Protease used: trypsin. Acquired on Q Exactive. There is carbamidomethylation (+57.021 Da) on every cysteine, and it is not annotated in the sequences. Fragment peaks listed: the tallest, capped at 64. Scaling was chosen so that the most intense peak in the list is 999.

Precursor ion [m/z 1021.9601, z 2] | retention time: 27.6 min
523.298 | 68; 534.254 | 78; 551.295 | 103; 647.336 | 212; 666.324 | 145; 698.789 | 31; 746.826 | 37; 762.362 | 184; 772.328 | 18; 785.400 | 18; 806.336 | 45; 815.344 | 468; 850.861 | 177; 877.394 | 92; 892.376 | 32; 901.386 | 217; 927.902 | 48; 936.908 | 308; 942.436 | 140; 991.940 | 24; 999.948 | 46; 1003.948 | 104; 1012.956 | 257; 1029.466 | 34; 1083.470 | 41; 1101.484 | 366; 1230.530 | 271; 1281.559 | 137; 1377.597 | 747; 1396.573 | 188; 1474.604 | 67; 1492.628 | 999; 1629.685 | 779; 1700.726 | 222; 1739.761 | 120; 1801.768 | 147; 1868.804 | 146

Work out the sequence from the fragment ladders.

The precursor's neutral mass is 2041.906 Da, given m/z 1021.9601 and charge 2+.

The y series goes from the C-terminus, and its starting value is water plus a proton (19.018):
y(n) 534.254: +515.236 = an unresolved gap
y(n) 647.336: +113.082 = L/I
y(n) 762.362: +115.026 = D
y(n) 877.394: +115.032 = D
y(n) 1101.484: +224.090 = possibly H + S
y(n) 1230.530: +129.046 = E
y(n) 1377.597: +147.067 = F
y(n) 1492.628: +115.031 = D
y(n) 1629.685: +137.057 = H
y(n) 1700.726: +71.041 = A
y(n) 1801.768: +101.042 = T
From: last y ion; to: whole peptide (MH+); difference: 241.14 = possibly L/I + Q

Take a proton (1.007) as the start and read the b series from the N-terminus:
b(n) 551.295: +550.288 = an unresolved gap
b(n) 666.324: +115.029 = D
b(n) 942.436: +276.112 = possibly E + F
b(n) 1029.466: +87.030 = S
b(n) 1281.559: +252.093 = possibly D + H
b(n) 1396.573: +115.014 = D
b(n) 1739.761: +343.188 = an unresolved gap
b(n) 1868.804: +129.043 = E
Going from the last b ion to the whole peptide (MH+ minus water): 156.10 = R

Joining the ladders at b 1029.466 and y 877.394: 137.06 = H
Joining the ladders at b 1739.761 and y 534.254: 230.09 = possibly E + T, or M + V

Partial sequence: <241.14>TAHDFESHDDL<230.09>ER. Mass does not tell L from I, so L stands for either.

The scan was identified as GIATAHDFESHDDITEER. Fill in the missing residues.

241.14 = GIA (calculated 241.143)
230.09 = TE (calculated 230.090)
Peptide mass: 2041.898 Da (calculated).

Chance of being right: 0.99
What each peak is:
1492.63	y12
1629.69	y13
1377.60	y11
815.34	y13^2
1101.48	y9
936.91	y16^2
1230.53	y10
1012.96	precursor-H2O^2
1700.73	y14
901.39	y15^2
647.34	y5
1396.57	b13
762.36	y6
850.86	y14^2
1801.77	y15
1868.80	b17
666.32	b7
942.44	b9
1281.56	b12
1739.76	b16
551.30	b6
877.39	y7
534.25	y4
523.30	a6
1474.60	y12-H2O
927.90	y16-H2O^2
806.34	y13-H2O^2
1083.47	y9-H2O
1029.47	b10
892.38	y15-H2O^2
698.79	b13^2